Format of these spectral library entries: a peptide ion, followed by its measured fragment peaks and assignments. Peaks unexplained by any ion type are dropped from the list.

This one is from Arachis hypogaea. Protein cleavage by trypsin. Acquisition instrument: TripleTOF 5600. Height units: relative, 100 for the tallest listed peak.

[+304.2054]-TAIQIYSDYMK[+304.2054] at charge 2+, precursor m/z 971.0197
305.21 71 tag ion
378.26 24 a1
406.26 36 b1
451.31 100 y1
477.29 77 b2
718.44 93 b4
745.42 30 y3
831.52 42 b5
1110.54 53 y6
Estimated probability: 99%

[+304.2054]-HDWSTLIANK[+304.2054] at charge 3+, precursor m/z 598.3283
110.07 100 imm H
159.09 66 imm W
221.64 24 b1++
279.15 54 b2++
414.28 20 a1
442.27 42 b1
451.31 82 y1
466.23 29 b5++
513.77 20 b6-H2O++
522.78 18 b6++
548.34 18 y2-NH3
557.30 79 b2
565.36 41 y2
636.39 64 y3
743.37 56 b3
749.48 21 y4
812.40 29 b4-H2O
830.40 22 b4
913.45 44 b5-H2O
Estimated probability: 99%

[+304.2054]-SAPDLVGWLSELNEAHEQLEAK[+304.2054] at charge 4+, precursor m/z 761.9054
110.07 20 imm H
159.09 100 imm W
374.24 18 y4-NH3++
392.24 29 b1
445.27 19 b2-H2O
451.31 45 y1
463.28 61 b2
651.40 13 y3
675.35 43 b4
728.37 12 y10-NH3++
764.47 20 y4
788.44 36 b5
875.52 20 y5-NH3
887.52 16 b6
944.54 54 b7
1021.59 12 y6
1158.65 12 y7
1801.91 21 y13
Estimated probability: 99%